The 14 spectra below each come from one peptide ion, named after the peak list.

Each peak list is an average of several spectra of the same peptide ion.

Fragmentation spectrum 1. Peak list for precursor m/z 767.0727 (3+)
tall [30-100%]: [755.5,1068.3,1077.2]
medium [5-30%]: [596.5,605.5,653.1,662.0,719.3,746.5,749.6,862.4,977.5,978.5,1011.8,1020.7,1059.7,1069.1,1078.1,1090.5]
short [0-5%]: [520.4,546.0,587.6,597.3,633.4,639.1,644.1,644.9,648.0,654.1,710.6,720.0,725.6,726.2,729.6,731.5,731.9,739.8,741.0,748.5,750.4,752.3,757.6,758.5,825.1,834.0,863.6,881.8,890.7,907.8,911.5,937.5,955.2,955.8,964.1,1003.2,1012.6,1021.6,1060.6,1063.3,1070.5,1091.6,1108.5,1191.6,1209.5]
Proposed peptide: MSDRIKYITTLEC[Carbamidomethyl]TVLEVK [high]
Monoisotopic mass: 2298.1963 Da
Source protein: Eukaryotic translation initiation factor 5B (SPAC56F8.03, Q10251)
What each peak is: 596.5: y_10++ or b_10-H2O++; 605.5: b_10++; 653.1: b_11-H2O++; 662.0: b_11++; 731.5: b_6; 977.5: y_8; 978.5: y_8 M+1; 1068.3: b_18-H2O++; 1077.2: b_18++; 1108.5: b_9

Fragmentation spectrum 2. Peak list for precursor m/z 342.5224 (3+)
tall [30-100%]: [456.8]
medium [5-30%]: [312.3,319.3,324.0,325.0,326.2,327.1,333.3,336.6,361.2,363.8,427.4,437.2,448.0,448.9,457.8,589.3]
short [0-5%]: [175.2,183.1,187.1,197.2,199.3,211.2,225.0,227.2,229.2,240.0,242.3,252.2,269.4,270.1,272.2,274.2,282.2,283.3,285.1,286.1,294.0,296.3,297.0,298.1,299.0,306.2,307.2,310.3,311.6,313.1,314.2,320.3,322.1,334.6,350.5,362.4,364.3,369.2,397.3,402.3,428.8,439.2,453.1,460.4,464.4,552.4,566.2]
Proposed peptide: LWHEVSVR [very high]
Monoisotopic mass: 1024.5454 Da
Source protein: Probable nucleoporin C890.06 (SPAC890.06, Q9URX8)
What each peak is: 175.2: y_1; 274.2: y_2; 333.3: b_5++; 336.6: prec-H2O+++; 361.2: y_3; 362.4: y_3 M+1; 363.8: y_6++; 437.2: b_3; 456.8: y_7++; 589.3: y_5

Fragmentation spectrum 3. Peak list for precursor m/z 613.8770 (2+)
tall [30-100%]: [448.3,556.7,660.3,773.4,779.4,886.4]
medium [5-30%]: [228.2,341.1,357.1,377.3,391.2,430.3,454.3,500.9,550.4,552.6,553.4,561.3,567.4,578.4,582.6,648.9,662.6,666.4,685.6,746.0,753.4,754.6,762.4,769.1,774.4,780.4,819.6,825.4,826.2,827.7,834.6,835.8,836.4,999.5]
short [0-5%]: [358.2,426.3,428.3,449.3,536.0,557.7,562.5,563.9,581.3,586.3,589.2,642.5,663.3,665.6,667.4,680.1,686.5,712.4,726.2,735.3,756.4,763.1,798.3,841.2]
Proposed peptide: INIIIVLGSER [very high]
Monoisotopic mass: 1225.7394 Da
Source protein: mRNA cleavage and polyadenylation factor clp1 (clp1, Q10299)
What each peak is: 228.2: b_2; 341.1: b_3; 391.2: y_3; 426.3: a_4; 430.3: y_4-H2O; 448.3: y_4; 449.3: y_4 M+1; 454.3: b_4; 550.4: b_5-NH3; 561.3: y_5; 567.4: b_5; 660.3: y_6; 666.4: b_6; 667.4: b_6 M+1; 756.4: y_7-NH3; 762.4: b_7-NH3; 773.4: y_7; 774.4: y_7 M+1; 779.4: b_7; 780.4: b_7 M+1; 819.6: b_8-NH3; 836.4: b_8; 886.4: y_8; 999.5: y_9

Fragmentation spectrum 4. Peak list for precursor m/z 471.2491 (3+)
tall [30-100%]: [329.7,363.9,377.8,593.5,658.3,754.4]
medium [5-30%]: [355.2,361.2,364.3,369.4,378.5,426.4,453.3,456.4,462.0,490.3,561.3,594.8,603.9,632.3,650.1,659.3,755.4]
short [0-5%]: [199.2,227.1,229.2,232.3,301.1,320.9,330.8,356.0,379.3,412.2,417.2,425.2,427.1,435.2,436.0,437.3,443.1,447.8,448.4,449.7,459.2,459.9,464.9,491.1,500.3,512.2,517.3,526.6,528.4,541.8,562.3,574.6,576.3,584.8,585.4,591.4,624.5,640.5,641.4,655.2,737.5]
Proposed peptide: LLYHQVPAEEGR [very high]
Monoisotopic mass: 1410.7256 Da
Source protein: 1,3-beta-glucan synthase component bgs4 (bgs4, O74475)
What each peak is: 199.2: a_2; 227.1: b_2; 329.7: y_6++; 361.2: y_3; 377.8: b_6++; 426.4: b_7++; 462.0: b_8++; 490.3: y_4; 491.1: y_4 M+1; 561.3: y_5; 562.3: y_5 M+1; 593.5: y_10++; 658.3: y_6; 659.3: y_6 M+1; 754.4: b_6; 755.4: b_6 M+1

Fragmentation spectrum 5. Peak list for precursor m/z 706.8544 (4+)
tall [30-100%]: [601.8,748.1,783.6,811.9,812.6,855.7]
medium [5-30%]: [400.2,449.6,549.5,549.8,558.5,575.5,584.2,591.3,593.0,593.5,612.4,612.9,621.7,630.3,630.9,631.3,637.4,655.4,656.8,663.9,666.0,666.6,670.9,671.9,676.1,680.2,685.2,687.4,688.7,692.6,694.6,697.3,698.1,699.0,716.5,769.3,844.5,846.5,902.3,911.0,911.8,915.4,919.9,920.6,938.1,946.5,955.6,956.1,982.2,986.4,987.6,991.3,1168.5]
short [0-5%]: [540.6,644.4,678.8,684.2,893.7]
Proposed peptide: KAGTTNASIAAESGAAPATESQTAESFKK [high]
Monoisotopic mass: 2823.3886 Da
Source protein: Tyrosine--tRNA ligase, cytoplasmic (tys1, O14055)
What each peak is: 558.5: b_12++; 601.8: b_13++; 630.3: b_14++; 637.4: y_19+++; 644.4: b_7; 656.8: b_15-H2O++; 663.9: y_12++; 666.0: b_15++; 748.1: y_14++; 783.6: y_15++; 811.9: y_16++; 844.5: b_9; 855.7: y_17++; 911.0: y_18-H2O++; 915.4: b_10; 919.9: y_18++; 946.5: y_19-H2O++; 955.6: y_19++; 982.2: y_20-H2O++; 986.4: b_11; 991.3: y_20++

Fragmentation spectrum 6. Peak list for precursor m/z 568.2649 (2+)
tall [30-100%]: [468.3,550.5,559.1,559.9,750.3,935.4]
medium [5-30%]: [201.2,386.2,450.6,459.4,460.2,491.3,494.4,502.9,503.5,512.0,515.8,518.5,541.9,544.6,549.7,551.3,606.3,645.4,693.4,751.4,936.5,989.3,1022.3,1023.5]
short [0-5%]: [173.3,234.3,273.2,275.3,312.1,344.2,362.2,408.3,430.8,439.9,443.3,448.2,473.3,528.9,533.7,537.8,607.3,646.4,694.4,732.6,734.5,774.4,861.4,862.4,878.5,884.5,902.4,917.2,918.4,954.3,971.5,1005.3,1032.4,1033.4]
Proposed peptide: ISGQGSDEQSK [very high]
Monoisotopic mass: 1134.5153 Da
Source protein: DNA-directed RNA polymerase I subunit rpa1 (rpa1, P15398)
What each peak is: 201.2: b_2; 234.3: y_2; 344.2: y_3-H2O; 362.2: y_3; 386.2: b_4; 443.3: b_5; 459.4: y_9-H2O++; 468.3: y_9++; 473.3: y_4-H2O; 491.3: y_4; 502.9: y_10-H2O++; 512.0: y_10++; 559.1: prec-H2O++; 606.3: y_5; 607.3: y_5 M+1; 645.4: b_7; 646.4: b_7 M+1; 693.4: y_6; 694.4: y_6 M+1; 750.3: y_7; 751.4: y_7 M+1; 774.4: b_8; 861.4: y_8-NH3; 862.4: y_8-NH3 M+1; 878.5: y_8; 902.4: b_9; 918.4: y_9-NH3; 935.4: y_9; 936.5: y_9 M+1; 971.5: b_10-H2O; 989.3: b_10; 1022.3: y_10

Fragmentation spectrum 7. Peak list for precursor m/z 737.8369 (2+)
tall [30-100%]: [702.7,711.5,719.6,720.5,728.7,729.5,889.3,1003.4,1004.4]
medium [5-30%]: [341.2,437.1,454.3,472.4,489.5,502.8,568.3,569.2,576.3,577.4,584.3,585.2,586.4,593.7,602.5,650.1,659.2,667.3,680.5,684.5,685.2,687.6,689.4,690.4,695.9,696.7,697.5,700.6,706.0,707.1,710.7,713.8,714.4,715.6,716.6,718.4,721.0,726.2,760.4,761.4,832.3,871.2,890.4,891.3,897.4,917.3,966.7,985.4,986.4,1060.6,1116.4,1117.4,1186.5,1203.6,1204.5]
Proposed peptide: SALSLNGTM[Oxidation]FM[Oxidation]DR [very high]
Monoisotopic mass: 1473.6592 Da
Source protein: Nucleolar protein 12 (nop12, O13741)
What each peak is: 341.2: b_4-H2O; 437.1: y_3; 454.3: b_5-H2O; 472.4: b_5; 568.3: b_6-H2O; 569.2: b_6-NH3; 584.3: y_4; 585.2: y_4 M+1; 586.4: b_6; 602.5: y_10++; 714.4: y_5-NH3; 728.7: prec-H2O++; 832.3: y_6; 871.2: y_7-H2O; 889.3: y_7; 890.4: y_7 M+1; 985.4: y_8-H2O; 986.4: y_8-NH3; 1003.4: y_8; 1004.4: y_8 M+1; 1116.4: y_9; 1117.4: y_9 M+1; 1186.5: y_10-NH3; 1203.6: y_10; 1204.5: y_10 M+1

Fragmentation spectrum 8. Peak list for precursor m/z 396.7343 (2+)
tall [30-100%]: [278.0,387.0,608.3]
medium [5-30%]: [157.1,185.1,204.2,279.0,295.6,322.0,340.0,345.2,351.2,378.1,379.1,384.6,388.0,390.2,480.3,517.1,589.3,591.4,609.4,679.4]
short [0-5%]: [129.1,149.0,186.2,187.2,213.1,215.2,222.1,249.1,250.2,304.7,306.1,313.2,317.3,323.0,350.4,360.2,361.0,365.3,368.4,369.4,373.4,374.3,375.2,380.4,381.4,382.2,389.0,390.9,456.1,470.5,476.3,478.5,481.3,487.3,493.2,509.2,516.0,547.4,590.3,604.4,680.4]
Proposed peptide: LAQYIGK [very high]
Monoisotopic mass: 791.4541 Da
Source protein: 60S ribosome subunit biogenesis protein nip7 (nip7, Q1MTQ9)
What each peak is: 129.1: y_1-H2O; 157.1: a_2; 185.1: b_2; 204.2: y_2; 313.2: b_3; 317.3: y_3; 476.3: b_4; 480.3: y_4; 481.3: y_4 M+1; 589.3: b_5; 591.4: y_5-NH3; 608.3: y_5; 609.4: y_5 M+1; 679.4: y_6; 680.4: y_6 M+1

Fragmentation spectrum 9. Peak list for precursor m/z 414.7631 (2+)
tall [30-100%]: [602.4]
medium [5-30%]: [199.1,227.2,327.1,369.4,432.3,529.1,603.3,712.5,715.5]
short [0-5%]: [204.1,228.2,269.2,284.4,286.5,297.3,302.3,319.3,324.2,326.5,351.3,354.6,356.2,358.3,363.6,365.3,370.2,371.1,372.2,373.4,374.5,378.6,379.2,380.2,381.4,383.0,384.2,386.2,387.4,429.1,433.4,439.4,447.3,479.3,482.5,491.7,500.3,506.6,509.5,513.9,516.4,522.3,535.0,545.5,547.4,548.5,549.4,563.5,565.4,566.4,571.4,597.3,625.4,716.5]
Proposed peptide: LLGLLDGK [high]; else LIGIIDGK [very low]
The I/L forms fit the peaks equally well.
Monoisotopic mass: 827.5117 Da
What each peak is (first sequence): 199.1: a_2; 204.1: y_2; 227.2: b_2; 319.3: y_3; 432.3: y_4; 433.4: y_4 M+1; 602.4: y_6; 603.3: y_6 M+1; 625.4: b_6; 715.5: y_7; 716.5: y_7 M+1

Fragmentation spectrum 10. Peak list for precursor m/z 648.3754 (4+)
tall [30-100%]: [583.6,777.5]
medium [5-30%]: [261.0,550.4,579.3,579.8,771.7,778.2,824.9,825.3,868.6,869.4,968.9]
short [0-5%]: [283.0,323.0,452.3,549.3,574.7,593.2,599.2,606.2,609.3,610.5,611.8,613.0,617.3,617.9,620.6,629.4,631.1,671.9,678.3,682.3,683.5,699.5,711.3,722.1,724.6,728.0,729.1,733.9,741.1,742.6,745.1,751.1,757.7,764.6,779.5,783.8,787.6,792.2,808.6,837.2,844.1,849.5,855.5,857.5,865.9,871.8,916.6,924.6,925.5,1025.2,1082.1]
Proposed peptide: LFPALLSISPADTWKPFLPHLVK [very high]
Monoisotopic mass: 2589.4723 Da
Source protein: Uncharacterized protein C1105.01 (SPBC1105.01, Q9Y824)
What each peak is: 550.4: y_14+++; 579.3: y_15+++; 741.1: y_12++; 777.5: y_21+++; 825.3: y_14++; 855.5: b_8; 868.6: y_15++; 1025.2: y_18++

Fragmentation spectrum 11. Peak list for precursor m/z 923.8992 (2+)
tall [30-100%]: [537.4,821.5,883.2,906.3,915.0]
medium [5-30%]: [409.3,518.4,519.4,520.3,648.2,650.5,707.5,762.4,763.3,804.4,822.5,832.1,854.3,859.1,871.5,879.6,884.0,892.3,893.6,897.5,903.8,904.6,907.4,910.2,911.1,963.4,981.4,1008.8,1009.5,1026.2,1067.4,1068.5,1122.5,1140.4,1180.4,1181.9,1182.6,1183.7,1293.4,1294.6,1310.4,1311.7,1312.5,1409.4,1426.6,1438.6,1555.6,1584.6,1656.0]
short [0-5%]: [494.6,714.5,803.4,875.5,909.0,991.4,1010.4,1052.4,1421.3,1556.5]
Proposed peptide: QYEDEDM[Oxidation]VNGLQYAR [very high]
Monoisotopic mass: 1845.7839 Da
Source protein: Probable U3 small nucleolar RNA-associated protein 18 (SPBC29A3.06, P78750)
What each peak is: 409.3: y_3; 518.4: b_4-H2O; 519.4: y_4-H2O or b_4-NH3; 537.4: y_4; 648.2: b_5-NH3; 650.5: y_5; 707.5: y_6; 762.4: b_6-H2O; 803.4: y_7-H2O; 804.4: y_7-NH3; 821.5: y_7; 822.5: y_7 M+1; 910.2: b_7-NH3; 911.1: b_7-NH3 M+1; 915.0: prec-H2O++; 1009.5: b_8-NH3; 1010.4: b_8-NH3 M+1; 1026.2: b_8; 1067.4: y_9; 1068.5: y_9 M+1; 1122.5: b_9-H2O; 1140.4: b_9; 1180.4: b_10-NH3; 1182.6: y_10; 1183.7: y_10 M+1; 1310.4: b_11; 1311.7: y_11; 1312.5: y_11 M+1; 1426.6: y_12; 1438.6: b_12; 1555.6: y_13; 1556.5: y_13 M+1; 1584.6: b_13-NH3

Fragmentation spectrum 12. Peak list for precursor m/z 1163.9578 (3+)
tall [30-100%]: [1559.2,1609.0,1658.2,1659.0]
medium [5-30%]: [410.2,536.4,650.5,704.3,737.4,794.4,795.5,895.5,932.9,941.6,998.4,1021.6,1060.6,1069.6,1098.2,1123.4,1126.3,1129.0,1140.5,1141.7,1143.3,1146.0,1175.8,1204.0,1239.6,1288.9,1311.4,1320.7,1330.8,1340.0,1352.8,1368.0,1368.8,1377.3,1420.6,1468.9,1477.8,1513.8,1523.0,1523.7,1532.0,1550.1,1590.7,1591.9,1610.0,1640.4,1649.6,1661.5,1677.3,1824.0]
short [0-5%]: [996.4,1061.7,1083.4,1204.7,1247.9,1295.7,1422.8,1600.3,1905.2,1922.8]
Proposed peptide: IQSVPLVIGQFLEAIDQNTAIVGSTTGSNYVVR [high]
Monoisotopic mass: 3488.8515 Da
Source protein: 26S proteasome regulatory subunit 6B homolog (rpt3, O74894)
What each peak is: 410.2: b_4-H2O; 536.4: y_4; 650.5: y_5; 737.4: y_6; 794.4: y_7; 795.5: y_7 M+1; 895.5: y_8; 941.6: y_18++; 996.4: y_9; 1060.6: b_20-H2O++; 1069.6: b_20++; 1083.4: y_10; 1098.2: y_21++; 1126.3: b_21++; 1140.5: y_11; 1141.7: y_11 M+1; 1146.0: y_22-NH3++ or y_22-H2O++; 1175.8: b_22++; 1204.0: b_23++; 1239.6: y_12; 1247.9: b_24++; 1295.7: b_12; 1320.7: y_25++; 1340.0: b_26-H2O++; 1352.8: y_13; 1468.9: b_29-H2O++; 1523.0: y_29-H2O++; 1532.0: y_29++; 1559.2: b_30++; 1609.0: b_31++ or b_15; 1649.6: b_32-H2O++; 1658.2: b_32++

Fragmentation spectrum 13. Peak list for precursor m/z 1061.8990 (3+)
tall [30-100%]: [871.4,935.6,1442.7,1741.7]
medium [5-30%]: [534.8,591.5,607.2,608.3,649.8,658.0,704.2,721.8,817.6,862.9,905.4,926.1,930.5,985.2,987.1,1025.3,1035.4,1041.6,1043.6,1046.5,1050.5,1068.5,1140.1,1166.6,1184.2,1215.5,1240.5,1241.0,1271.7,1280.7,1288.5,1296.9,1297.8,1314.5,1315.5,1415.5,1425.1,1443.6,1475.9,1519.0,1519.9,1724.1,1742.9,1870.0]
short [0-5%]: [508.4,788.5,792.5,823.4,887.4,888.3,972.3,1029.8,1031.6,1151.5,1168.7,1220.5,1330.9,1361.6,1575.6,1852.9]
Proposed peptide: QPIADVPAIYFVQPTQENIELIIEDLSK [very high]
Monoisotopic mass: 3182.6751 Da
Source protein: Protein sly1 (sly1, O74534)
What each peak is: 534.8: b_10++; 591.5: y_5; 607.2: b_6-NH3; 608.3: b_11++; 658.0: b_12++; 704.2: y_6 or b_7-NH3; 792.5: b_8; 817.6: y_7; 862.9: y_15-NH3++ or y_15-H2O++; 871.4: y_15++; 887.4: b_9-H2O; 905.4: b_9; 930.5: y_8; 935.6: y_16++; 985.2: y_17++; 1041.6: y_9-H2O; 1050.5: b_10-H2O; 1068.5: b_10; 1140.1: y_19++; 1184.2: b_21++; 1215.5: b_11; 1240.5: b_22++; 1271.7: y_22-H2O++; 1280.7: y_22++; 1314.5: b_12; 1315.5: b_12 M+1; 1361.6: b_24++; 1415.5: y_12; 1442.7: b_13; 1443.6: b_13 M+1; 1475.9: b_26++; 1741.7: y_15; 1852.9: y_16-NH3; 1870.0: y_16

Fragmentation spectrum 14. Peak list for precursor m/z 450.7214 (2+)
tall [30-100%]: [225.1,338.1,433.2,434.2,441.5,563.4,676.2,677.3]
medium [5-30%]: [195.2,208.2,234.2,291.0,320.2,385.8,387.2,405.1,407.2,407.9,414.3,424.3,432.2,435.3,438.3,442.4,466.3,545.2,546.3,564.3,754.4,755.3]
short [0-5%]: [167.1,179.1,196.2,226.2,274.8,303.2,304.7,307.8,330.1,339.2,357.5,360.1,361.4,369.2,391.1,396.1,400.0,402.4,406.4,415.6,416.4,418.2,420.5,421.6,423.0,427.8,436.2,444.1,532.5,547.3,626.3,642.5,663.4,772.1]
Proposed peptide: SHIQC[Carbamidomethyl]QK [very high]
Monoisotopic mass: 899.4283 Da
Source protein: ATP synthase subunit e, mitochondrial (tim11, Q9URV6)
What each peak is: 225.1: b_2; 320.2: b_3-H2O; 338.1: b_3; 407.2: y_6++; 418.2: y_3-NH3; 435.3: y_3; 436.2: y_3 M+1; 438.3: a_4; 441.5: prec-H2O++; 466.3: b_4; 546.3: y_4-NH3; 547.3: y_4-NH3 M+1; 563.4: y_4; 564.3: y_4 M+1; 626.3: b_5; 676.2: y_5; 677.3: y_5 M+1; 754.4: b_6

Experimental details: The specimen is from Schizosaccharomyces pombe. Which fragmentation method? CID. Fragment masses are of low resolution, good to about 0.5 m/z.